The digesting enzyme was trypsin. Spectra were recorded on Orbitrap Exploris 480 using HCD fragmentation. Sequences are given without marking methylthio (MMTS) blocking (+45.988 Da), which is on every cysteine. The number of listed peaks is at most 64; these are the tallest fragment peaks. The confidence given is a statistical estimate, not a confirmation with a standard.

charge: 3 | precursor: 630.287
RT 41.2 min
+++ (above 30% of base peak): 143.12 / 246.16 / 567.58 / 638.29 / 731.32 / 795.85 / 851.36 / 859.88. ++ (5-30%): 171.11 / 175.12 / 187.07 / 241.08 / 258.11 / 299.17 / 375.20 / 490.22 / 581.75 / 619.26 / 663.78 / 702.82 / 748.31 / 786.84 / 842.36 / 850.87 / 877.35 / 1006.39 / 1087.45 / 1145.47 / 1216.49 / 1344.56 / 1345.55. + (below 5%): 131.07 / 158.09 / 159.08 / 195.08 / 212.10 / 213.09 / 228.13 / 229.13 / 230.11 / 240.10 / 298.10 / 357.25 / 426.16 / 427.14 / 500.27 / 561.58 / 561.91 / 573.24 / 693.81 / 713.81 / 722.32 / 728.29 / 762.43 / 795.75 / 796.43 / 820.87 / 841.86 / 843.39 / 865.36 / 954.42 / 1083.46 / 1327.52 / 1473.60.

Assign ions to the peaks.
175.12 y1, 246.16 y2, 375.20 y3, 490.22 y4, 619.26 y5, 748.31 y6, 877.35 y7, 1006.39 y8, 581.75 y9²⁺, 638.29 y10²⁺, 702.82 y11²⁺, 731.32 y12²⁺, 795.85 y13²⁺, 859.88 y14²⁺, 171.11 b2, 299.17 b3, 158.09 y1-NH3, 229.13 y2-NH3, 1145.47 y9-NH3, 573.24 y9-NH3²⁺, 693.81 y11-H2O²⁺, 722.32 y12-H2O²⁺, 786.84 y13-H2O²⁺, 850.87 y14-H2O²⁺, 851.36 y14-NH3²⁺, 143.12 a2, 159.08 internal-EG-CO, 187.07 internal-EG, 228.13 internal-VQ, 230.11 internal-QE-CO, 240.10 internal-QE-H2O, 258.11 internal-QE

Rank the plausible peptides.
AVQEGEIREEEEDEAR, very high, 99%

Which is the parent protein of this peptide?
Alpha-1,3-glucosyltransferase (AXG93_1630s1080, A0A176VS03), residues 2 to 17.

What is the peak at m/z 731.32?
Ion y12²⁺ is the peak at m/z 731.32: the last 12 residues (GEIREEEEDEAR), charge 2+.

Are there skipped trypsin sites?
Yes: after R8 (1 in all).

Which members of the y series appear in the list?
y1, y2, y3, y4, y5, y6, y7, y8, y9, y10, y11, y12, y13 and y14.